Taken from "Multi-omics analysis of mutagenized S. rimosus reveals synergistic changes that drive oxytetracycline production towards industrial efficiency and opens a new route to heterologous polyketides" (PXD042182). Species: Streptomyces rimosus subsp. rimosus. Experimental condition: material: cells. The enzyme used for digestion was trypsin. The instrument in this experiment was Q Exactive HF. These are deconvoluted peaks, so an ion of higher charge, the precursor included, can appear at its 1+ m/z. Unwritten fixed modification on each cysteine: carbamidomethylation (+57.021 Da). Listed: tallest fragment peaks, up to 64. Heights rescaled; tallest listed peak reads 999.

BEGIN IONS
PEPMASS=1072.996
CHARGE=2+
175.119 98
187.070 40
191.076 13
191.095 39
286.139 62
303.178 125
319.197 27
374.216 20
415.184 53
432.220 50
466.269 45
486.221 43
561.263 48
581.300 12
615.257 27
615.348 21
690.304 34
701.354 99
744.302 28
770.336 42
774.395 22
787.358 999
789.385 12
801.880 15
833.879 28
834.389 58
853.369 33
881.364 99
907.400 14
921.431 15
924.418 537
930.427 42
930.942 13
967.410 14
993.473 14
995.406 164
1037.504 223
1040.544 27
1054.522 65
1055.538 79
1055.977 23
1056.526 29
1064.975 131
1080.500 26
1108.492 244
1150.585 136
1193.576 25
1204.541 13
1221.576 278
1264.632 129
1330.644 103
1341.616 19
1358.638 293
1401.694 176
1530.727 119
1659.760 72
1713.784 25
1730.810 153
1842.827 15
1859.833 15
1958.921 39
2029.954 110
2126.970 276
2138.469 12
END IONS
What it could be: {"DAVEAEEHNLLHPEEEQR": "99%"}
Mods: none
Molecular formula: C89H137N27O35
Intensity explained: 83%
Bonds covered: 17 of 17
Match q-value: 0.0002
Source protein: Pyruvate dehydrogenase E1 component (aceE1, A0ABY3Z6V9)
Observed mass: 2143.977 Da
Stretches of unproven order: none
Peak annotations: 175.119 y1; 303.178 y2; 432.220 y3; 561.263 y4; 690.304 y5; 787.358 y6; 924.418 y7; 1037.504 y8; 1150.585 y9; 1264.632 y10; 1401.694 y11; 701.354 y11(2+); 1530.727 y12; 1659.760 y13; 1730.810 y14; 1859.833 y15; 930.427 y15(2+); 1958.921 y16; 2029.954 y17; 187.070 b2; 286.139 b3; 415.184 b4; 486.221 b5; 615.257 b6; 744.302 b7; 881.364 b8; 995.406 b9; 1108.492 b10; 1221.576 b11; 1358.638 b12; 1713.784 b15; 1842.827 b16; 770.336 y6-NH3; 907.400 y7-NH3; 921.431 y15-H2O(2+); 1204.541 b11-NH3; 1341.616 b12-NH3; 853.369 a8; 967.410 a9; 1080.500 a10; 1193.576 a11; 1330.644 a12